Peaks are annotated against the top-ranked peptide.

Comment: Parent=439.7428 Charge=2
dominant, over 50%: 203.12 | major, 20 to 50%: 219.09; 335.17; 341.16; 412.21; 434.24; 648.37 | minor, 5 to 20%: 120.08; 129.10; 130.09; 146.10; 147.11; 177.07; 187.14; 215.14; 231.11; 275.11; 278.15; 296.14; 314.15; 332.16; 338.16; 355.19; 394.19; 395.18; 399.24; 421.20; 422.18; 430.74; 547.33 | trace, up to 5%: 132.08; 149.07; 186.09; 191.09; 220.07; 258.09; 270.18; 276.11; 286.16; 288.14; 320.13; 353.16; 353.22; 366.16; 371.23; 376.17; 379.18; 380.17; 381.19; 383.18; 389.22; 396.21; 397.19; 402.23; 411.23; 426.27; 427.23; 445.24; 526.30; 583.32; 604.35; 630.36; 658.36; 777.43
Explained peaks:
- y1 +K, 147.11
- y2 +M, 278.15
- y3 +G, 335.17
- y4 +V, 434.24
- y5 +L, 547.33
- y6 +T, 648.37
- b2 +[Delta:H(2)C(2)]-GF, 231.11
- b3 +T, 332.16
- b4 +L, 445.24
- y1-H2O, 129.10
- y1-NH3, 130.09
- y6-H2O, 630.36
- y7-H2O, 777.43
- y7-H2O^2, 389.22
- b3-H2O, 314.15
- b4-H2O, 427.23
- b5-H2O, 526.30
- b6-H2O, 583.32
- a2, 203.12
- p-H2O^2, 430.74
- int TL-CO, 187.14
- int TL, 215.14
- int LVG, 270.18
- int VGM, 288.14
- int TLVG, 371.23
- imm F, 120.08
Plausible peptides:
1) [Delta:H(2)C(2)]-GFTLVGMK - more likely than not

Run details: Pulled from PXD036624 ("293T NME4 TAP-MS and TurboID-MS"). Sample from Homo sapiens. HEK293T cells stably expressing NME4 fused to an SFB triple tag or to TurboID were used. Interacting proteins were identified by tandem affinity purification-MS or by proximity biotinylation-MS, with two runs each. Experimental condition: strain: HEK293T; material: cells; treatment: bait: NME4. Protease used: trypsin. Tandem mass spectra were obtained on Q Exactive HF by means of HCD fragmentation.